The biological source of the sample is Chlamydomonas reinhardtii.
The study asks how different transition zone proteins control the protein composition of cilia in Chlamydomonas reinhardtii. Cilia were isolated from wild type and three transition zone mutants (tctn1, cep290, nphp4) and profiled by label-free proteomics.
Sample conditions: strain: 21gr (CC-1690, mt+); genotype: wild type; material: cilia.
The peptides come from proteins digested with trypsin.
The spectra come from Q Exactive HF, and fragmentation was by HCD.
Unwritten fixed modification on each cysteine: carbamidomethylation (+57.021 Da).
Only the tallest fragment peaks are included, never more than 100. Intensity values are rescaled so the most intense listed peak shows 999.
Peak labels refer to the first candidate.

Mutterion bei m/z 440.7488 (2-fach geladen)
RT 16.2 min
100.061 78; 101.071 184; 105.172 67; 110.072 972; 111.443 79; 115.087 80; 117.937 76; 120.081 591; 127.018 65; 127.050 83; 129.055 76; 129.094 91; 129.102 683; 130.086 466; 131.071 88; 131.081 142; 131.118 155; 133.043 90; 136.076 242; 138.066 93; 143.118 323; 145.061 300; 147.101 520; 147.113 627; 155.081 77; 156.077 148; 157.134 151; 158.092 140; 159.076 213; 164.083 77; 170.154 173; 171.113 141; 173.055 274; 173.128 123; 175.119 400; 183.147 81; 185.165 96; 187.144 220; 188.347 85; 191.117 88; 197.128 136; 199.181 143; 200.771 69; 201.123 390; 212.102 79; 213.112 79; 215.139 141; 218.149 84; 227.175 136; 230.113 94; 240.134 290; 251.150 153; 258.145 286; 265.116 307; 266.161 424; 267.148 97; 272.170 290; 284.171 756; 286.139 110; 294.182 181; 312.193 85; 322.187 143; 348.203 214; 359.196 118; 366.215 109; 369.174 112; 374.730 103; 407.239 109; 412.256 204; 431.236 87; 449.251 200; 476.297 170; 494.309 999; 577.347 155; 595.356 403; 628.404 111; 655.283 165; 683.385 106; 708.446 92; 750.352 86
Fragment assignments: {"147.11": "y1+ +K", "284.17": "y2+ +H", "494.31": "y4+ +PL", "595.36": "y5+ +T", "708.45": "y6+ +L", "173.06": "b2+ +DG", "286.14": "b3+ +L", "129.10": "y1-H2O+", "130.09": "y1-NH3+", "266.16": "y2-H2O+", "267.15": "y2-NH3+", "476.30": "y4-H2O+", "577.35": "y5-H2O+", "369.17": "b4-H2O+", "145.06": "a2+", "258.15": "a3+", "294.18": "internal LTP-H2O", "312.19": "internal LTP", "348.20": "internal PLH", "449.25": "internal TPLH", "110.07": "imm. H"}
Potential peptides: {"DGLTPLHK": 0.95}
Modified residues: none; Mass error: +1.8 ppm; Explained intensity: 46%; Cleavages seen: 5 of 7; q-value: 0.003; From protein: Heterokaryon incompatibility domain-containing protein (CHLRE_05g245700v5, A0A2K3DS63); Residues: 856-863; Organism: Chlamydomonas reinhardtii; Observed mass: 879.483 Da